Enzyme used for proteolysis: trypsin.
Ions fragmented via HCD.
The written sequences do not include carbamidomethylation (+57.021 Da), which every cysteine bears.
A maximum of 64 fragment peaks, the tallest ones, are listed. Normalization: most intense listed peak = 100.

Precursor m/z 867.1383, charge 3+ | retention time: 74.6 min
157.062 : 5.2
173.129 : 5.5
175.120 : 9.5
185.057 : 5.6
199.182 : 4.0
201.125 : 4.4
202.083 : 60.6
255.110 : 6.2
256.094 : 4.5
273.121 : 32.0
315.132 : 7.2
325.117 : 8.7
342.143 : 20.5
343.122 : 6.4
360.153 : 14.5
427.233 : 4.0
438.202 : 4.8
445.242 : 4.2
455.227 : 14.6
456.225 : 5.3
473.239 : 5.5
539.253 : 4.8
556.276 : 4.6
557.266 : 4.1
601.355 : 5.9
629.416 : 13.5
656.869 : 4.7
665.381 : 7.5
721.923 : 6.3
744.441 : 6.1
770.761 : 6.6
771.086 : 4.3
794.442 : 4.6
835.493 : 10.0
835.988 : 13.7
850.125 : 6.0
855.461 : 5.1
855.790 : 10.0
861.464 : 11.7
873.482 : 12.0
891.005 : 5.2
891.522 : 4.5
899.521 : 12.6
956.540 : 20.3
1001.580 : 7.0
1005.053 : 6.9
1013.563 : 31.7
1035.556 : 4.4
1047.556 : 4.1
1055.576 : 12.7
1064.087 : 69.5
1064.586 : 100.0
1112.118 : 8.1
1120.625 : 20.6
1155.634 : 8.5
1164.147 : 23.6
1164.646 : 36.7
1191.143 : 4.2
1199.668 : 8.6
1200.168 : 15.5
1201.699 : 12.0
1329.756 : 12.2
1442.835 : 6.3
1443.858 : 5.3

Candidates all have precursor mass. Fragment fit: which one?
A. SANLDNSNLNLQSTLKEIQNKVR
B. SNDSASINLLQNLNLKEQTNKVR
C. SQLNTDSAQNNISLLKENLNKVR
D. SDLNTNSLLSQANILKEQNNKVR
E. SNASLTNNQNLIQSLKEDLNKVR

The answer is SNASLTNNQNLIQSLKEDLNKVR, option E. Count the b and y ions that match: 4 for A, 3 for B, 2 for C, 1 for D and 23 for E.

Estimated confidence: 0.99
Peak annotations: 175.12: y1, 629.42: y5, 744.44: y6, 873.48: y7, 1001.58: y8, 1201.70: y10, 601.36: y10 2+, 1329.76: y11, 665.38: y11 2+, 1442.84: y12, 721.92: y12 2+, 835.49: y14 2+, 899.52: y15 2+, 956.54: y16 2+, 1013.56: y17 2+, 1064.09: y18 2+, 1120.63: y19 2+, 1164.15: y20 2+, 1199.67: y21 2+, 202.08: b2, 273.12: b3, 360.15: b4, 473.24: b5, 656.87: y11-NH3 2+, 891.01: y15-NH3 2+, 1005.05: y17-NH3 2+, 1055.58: y18-NH3 2+, 1112.12: y19-NH3 2+, 1155.63: y20-NH3 2+, 1191.14: y21-NH3 2+, 185.06: b2-NH3, 255.11: b3-H2O, 256.09: b3-NH3, 342.14: b4-H2O, 455.23: b5-H2O, 556.28: b6-H2O, 445.24: a5, 861.46: p-NH3 3+, 173.13: int SL-CO, 201.13: int SL, 835.99: y14 2+ M+1, 1064.59: y18 2+ M+1, 1164.65: y20 2+ M+1, 1200.17: y21 2+ M+1